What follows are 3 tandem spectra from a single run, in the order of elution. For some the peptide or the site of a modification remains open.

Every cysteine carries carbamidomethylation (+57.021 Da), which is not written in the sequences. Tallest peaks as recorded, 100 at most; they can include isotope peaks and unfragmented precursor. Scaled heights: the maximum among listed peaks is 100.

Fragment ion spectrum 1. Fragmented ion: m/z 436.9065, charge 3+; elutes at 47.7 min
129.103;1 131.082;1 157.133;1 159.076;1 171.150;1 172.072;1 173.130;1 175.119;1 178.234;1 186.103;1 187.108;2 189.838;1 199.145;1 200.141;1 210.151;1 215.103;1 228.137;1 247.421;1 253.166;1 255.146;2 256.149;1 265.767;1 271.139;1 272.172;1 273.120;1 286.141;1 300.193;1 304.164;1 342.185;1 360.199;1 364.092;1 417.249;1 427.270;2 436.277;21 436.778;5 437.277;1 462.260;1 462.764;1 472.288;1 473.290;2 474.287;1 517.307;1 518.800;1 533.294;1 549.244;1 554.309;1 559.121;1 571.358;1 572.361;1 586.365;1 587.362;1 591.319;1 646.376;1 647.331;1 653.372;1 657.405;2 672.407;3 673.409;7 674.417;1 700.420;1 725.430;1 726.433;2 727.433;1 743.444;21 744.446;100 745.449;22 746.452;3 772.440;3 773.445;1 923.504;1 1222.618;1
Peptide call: TGNLGNVVHIER (prob. 60%)
Annotated peaks:
ion	m/z
a2	131.082
b2	159.076
y1	175.119
b3	273.120
y2	304.164
y3	417.249
y8 2+	462.260
y8 2+ M+1	462.764
y9 2+	518.800
y4	554.309
y5	653.372
y8	923.504

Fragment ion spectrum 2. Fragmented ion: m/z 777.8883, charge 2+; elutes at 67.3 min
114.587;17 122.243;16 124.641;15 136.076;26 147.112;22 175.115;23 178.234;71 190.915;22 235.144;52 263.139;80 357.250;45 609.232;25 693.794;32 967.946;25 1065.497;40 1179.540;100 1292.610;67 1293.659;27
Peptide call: YVLNTCGQDFPLK (prob. 90%)
Modified residues: only the fixed ones; Elemental formula: C70H107N17O21S
Annotated peaks:
ion	m/z
immonium Y	136.076
y1	147.112
a2	235.144
b2	263.139
y3	357.250
y9	1065.497
y10	1179.540
y11	1292.610

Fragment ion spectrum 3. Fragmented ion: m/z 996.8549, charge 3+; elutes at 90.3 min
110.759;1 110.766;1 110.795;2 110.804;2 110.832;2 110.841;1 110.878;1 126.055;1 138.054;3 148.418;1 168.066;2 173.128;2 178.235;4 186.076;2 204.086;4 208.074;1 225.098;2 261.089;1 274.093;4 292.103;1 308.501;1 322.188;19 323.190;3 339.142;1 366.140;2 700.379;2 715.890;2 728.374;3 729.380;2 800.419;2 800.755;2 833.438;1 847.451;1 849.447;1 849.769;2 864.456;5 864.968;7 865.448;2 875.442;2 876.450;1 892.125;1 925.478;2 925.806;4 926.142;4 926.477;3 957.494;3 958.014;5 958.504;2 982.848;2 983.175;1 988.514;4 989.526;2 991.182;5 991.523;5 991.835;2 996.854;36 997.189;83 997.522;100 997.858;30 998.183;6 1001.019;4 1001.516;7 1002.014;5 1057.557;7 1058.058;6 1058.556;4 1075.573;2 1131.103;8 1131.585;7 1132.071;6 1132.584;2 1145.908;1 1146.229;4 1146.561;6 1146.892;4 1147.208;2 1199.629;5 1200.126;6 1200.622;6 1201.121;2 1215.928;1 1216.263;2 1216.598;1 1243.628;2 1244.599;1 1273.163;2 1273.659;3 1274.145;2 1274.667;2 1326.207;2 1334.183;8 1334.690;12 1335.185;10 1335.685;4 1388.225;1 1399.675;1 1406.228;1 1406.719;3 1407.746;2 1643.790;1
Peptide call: TLTQFHFLSWPAEGTPASTRPLLDFR (prob. 90%)
Modified residues: none; Elemental formula: C139H206N36O38
Annotated peaks:
ion	m/z
y2	322.188
y2 M+1	323.190
a6	700.379
y13 2+	715.890
b6	728.374
b6 M+1	729.380
a7	847.451
y16 2+	864.456
b7	875.442
b7 M+1	876.450
y24 3+	925.478
y24 3+ M+1	925.806
y24 3+ M+2	926.142
y24 3+ M+3	926.477
y17 2+	957.494
b8	988.514
b8 M+1	989.526
precursor-NH3 3+	991.182
precursor-NH3 3+ M+1	991.523
precursor 3+	996.854
precursor 3+ M+1	997.189
precursor 3+ M+2	997.522
precursor 3+ M+3	997.858
y18 2+	1001.019
y18 2+ M+1	1001.516
y18 2+ M+2	1002.014
y19 2+	1057.557
y19 2+ M+1	1058.058
y19 2+ M+2	1058.556
b9	1075.573
y20 2+	1131.103
y21 2+	1199.629
y21 2+ M+1	1200.126
y21 2+ M+2	1200.622
y21 2+ M+3	1201.121
b10-H2O	1243.628
b10-NH3	1244.599
y22 2+	1273.163
y22 2+ M+1	1273.659
b24 2+	1334.183
b24 2+ M+1	1334.690
b24 2+ M+2	1335.185
b24 2+ M+3	1335.685
b25 2+	1407.746

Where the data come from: The sample originates from Mus musculus. Sample details: strain: MIN6; material: small extracellular vesicles from beta cells. Digestion of the proteins employed trypsin. The peptide ions were fragmented by HCD; the mass spectrometer was Orbitrap Fusion Lumos.